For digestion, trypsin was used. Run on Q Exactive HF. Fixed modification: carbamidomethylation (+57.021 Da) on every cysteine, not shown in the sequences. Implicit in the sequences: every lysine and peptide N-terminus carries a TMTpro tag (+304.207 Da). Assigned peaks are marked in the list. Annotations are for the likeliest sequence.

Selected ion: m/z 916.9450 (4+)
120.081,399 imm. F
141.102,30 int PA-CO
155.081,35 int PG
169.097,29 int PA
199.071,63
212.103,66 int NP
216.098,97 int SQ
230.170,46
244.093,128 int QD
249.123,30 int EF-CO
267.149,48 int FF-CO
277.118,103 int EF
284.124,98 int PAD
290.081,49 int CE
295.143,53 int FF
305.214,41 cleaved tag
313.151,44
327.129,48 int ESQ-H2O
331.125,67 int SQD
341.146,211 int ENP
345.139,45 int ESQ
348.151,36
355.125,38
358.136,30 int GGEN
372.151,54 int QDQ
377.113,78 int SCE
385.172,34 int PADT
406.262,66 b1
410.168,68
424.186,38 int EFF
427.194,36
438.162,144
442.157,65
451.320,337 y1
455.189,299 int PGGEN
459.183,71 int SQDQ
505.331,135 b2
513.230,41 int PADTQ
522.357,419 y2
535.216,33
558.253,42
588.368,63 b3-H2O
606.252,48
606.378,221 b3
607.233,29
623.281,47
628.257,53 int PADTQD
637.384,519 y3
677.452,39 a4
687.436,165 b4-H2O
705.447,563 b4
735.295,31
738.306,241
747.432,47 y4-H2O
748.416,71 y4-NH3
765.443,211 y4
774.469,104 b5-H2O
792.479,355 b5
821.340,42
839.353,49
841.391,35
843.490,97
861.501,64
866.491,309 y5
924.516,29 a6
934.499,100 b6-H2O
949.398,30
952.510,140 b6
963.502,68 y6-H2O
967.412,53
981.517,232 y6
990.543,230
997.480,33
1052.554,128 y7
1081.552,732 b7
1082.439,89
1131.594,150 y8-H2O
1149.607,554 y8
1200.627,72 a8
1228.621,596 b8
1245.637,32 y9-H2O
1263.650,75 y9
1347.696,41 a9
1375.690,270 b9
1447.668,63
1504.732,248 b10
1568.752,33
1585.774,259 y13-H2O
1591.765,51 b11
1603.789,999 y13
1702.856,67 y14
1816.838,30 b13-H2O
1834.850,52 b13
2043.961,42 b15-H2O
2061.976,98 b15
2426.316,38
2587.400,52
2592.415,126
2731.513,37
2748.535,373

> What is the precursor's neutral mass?
That works out to 3663.751 Da: (m/z − 1.00728) × 4.

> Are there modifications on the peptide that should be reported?
No, none.

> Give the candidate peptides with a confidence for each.
TVTVSCEFFESQDQVPGGENPADTQDAK
Match confidence: 0.99

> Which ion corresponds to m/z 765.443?
The annotation at m/z 765.443 is y4, which stands for the last 4 residues (QDAK), charge 1+.